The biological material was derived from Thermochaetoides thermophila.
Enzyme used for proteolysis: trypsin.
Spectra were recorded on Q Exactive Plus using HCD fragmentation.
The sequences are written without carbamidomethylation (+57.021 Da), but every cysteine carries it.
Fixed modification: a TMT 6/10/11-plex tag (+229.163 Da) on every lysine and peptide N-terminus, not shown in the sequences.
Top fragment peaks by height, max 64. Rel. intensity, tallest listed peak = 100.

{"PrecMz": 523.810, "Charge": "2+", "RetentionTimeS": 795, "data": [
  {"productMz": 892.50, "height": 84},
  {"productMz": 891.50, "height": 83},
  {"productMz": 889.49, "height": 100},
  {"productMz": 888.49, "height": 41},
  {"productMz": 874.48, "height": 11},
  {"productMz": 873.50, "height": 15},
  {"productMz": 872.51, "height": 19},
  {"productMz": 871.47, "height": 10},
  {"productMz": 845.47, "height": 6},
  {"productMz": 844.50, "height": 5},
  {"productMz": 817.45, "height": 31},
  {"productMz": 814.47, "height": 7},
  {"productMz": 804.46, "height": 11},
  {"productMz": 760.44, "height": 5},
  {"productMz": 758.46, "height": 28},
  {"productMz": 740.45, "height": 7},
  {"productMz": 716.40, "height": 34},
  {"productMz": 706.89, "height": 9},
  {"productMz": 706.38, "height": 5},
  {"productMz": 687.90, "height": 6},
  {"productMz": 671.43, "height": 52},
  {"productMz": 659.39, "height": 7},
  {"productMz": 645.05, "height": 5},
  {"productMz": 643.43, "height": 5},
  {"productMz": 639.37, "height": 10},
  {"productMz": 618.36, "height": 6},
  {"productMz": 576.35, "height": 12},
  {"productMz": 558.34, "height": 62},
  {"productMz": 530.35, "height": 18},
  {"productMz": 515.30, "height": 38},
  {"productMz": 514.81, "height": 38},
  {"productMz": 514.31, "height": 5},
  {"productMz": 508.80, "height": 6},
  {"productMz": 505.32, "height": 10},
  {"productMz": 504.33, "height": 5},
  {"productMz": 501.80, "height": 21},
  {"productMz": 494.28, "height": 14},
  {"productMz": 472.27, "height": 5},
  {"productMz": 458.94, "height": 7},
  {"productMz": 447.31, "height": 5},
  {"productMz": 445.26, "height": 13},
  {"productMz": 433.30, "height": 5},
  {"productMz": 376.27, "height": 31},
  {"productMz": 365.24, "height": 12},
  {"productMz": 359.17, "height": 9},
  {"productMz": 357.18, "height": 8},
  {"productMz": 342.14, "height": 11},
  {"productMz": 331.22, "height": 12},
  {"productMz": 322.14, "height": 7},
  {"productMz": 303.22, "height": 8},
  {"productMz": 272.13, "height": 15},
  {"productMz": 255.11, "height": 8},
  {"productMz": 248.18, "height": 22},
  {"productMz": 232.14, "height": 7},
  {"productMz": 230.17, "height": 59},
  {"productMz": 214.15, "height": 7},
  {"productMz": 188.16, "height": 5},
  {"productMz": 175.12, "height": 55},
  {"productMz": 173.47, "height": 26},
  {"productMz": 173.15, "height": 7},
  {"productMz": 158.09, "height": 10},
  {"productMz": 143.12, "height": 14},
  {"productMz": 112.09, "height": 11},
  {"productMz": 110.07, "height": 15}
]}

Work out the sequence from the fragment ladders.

For precursor m/z 523.810 and charge 2+: neutral mass 1045.605 Da.

y ladder (C-terminus first), start = water + proton (19.018):
y1 175.12: +156.10 = R
y? 659.39: +484.27 = an unresolved gap
y? 716.40: +57.01 = G
From the last y ion to the whole peptide (MH+): 330.21 = T with the terminal +229.16

b ladder as read from the N-terminus, with a proton (1.007) as the base:
b1 331.22: +330.21 = T with the terminal +229.16
b? 445.26: +114.04 = a mass that would fit N, or G + G
b? 558.34: +113.08 = L/I
b? 671.43: +113.09 = L/I
b? 758.46: +87.03 = S
b? 872.51: +114.05 = N
MH+ less water exceeds the last b ion by 156.09, corresponding to R

From b 445.26, y 659.39 and the neutral mass: 57.03 = G

The peptide assignment is TGGILSNR, for which the calculated mass is 1045.608 Da. The mass differences alone cannot distinguish L from I.

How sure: 99%
Fragment ions: [(558.34, "b4"), (230.17, "intact tag"), (175.12, "y1"), (671.43, "b5"), (514.81, "precursor-18^2+"), (515.30, "precursor-17^2+"), (716.40, "y7"), (758.46, "b6"), (872.51, "b7"), (530.35, "a4"), (272.13, "y2-17"), (445.26, "b3"), (331.22, "b1"), (112.09, "immonium R-17"), (158.09, "y1-17"), (359.17, "y3-17"), (303.22, "a1"), (740.45, "b6-18"), (659.39, "y6"), (844.50, "a7"), (643.43, "a5")]